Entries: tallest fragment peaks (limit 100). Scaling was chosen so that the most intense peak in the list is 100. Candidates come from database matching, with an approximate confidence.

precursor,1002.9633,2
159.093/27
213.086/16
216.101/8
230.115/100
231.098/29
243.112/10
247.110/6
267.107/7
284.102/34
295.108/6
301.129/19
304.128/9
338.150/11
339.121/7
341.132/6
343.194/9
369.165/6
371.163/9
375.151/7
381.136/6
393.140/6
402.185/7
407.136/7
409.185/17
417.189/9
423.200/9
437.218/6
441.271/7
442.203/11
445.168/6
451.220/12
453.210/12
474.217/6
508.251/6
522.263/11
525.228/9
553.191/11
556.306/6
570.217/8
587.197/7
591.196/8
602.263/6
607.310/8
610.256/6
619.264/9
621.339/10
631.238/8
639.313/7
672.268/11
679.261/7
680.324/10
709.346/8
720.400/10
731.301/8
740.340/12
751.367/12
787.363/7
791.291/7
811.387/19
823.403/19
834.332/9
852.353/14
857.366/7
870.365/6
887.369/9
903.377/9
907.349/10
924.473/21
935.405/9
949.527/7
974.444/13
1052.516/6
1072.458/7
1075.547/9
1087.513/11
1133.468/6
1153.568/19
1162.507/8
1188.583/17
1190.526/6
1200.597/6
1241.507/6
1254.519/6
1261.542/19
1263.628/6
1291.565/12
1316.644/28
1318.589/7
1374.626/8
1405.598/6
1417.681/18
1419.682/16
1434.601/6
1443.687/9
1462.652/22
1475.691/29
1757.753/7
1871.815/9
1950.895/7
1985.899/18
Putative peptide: WNTGETYTCVVAHEALPN (99%)
PTMs: none
Monoisotopic mass: 2003.9047 Da
Error: +3.6 ppm
Share of listed intensity explained: 40%
Source protein: Immunoglobulin heavy constant mu (IGHM, P01871)
Position in protein: 405-422
Taxon: Homo sapiens
Observed mass: 2003.912 Da
Residues the ladder does not order: W1-N2, G4-E5, E14-A15, P17-N18
Ion assignments: 230.12 y2+, 284.10 b2-NH3+, 1316.64 y12+, 159.09 Imm-W, 1462.65 b13+, 1153.57 y11+, 301.13 b2+, 1417.68 y13+, 409.19 int. AHEA, 213.09 y2-NH3+, 852.35 b7+, 751.37 y7+, 672.27 b6-NH3+, 338.15 int. AHE, 680.32 y6+, 935.41 b8-H2O+, 343.19 y3+, 834.33 b7-H2O+, 304.13 int. TCV, 709.35 y13++, 570.22 b5-H2O+, 402.19 b3+, 949.53 y9+, 787.36 b14-H2O++, 1757.75 b16-H2O+, 1254.52 b11+, 437.22 int. VAHE, 1052.52 y10+

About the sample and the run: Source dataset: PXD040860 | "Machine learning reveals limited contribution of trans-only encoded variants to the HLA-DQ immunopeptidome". Taxon: Homo sapiens. Conditions of this sample: run type: fraction series; strain: IHW09093; material: HLA-homozygous B lymphoblastoid cells; medium: RPMI with 15% fetal bovine serum and sodium pyruvate; extract: HLA-DQ-bound peptides (SPVL3 antibody affinity eluate); fraction: RP-HPLC fraction 22. Protease: none. Spectra were acquired on TripleTOF 5600.